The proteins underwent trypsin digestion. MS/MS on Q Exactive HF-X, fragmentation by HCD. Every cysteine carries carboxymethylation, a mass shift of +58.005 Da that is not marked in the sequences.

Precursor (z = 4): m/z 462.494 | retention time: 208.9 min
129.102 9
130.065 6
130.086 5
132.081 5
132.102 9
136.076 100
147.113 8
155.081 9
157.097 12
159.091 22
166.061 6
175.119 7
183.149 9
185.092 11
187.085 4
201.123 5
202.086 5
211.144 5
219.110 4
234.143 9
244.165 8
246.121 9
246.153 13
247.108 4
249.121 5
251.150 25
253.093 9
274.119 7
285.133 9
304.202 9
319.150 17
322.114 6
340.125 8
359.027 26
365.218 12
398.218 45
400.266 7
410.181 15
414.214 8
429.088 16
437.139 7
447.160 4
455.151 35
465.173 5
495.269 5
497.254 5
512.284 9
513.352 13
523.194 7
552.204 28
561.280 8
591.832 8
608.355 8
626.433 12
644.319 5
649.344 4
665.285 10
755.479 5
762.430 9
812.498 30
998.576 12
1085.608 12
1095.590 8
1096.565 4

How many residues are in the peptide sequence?
Length: 16 residues.

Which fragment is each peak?
| m/z | ion |
|---|---|
| 147.113 | y1 +K |
| 244.165 | y2 +P |
| 400.266 | y3 +R |
| 513.352 | y4 +L |
| 626.433 | y5 +L |
| 755.479 | y6 +E |
| 812.498 | y7 +G |
| 998.576 | y8 +W |
| 1085.608 | y9 +S |
| 591.832 | y10^2 +P |
| 340.125 | b3 +DSH |
| 455.151 | b4 +D |
| 552.204 | b5 +P |
| 665.285 | b6 +L |
| 129.102 | y1-18 |
| 130.086 | y1-17 |
| 322.114 | b3-18 |
| 437.139 | b4-18 |
| 159.091 | Imm-W |

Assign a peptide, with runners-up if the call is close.
DSHDPLPSWGELLRPK
Confidence: 0.99

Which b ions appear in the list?
b3, b4, b5 and b6.

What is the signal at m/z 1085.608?
At m/z 1085.608 the ion is y9, which denotes the last 9 residues (SWGELLRPK), charge 1+.

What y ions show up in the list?
y1, y2, y3, y4, y5, y6, y7, y8, y9 and y10.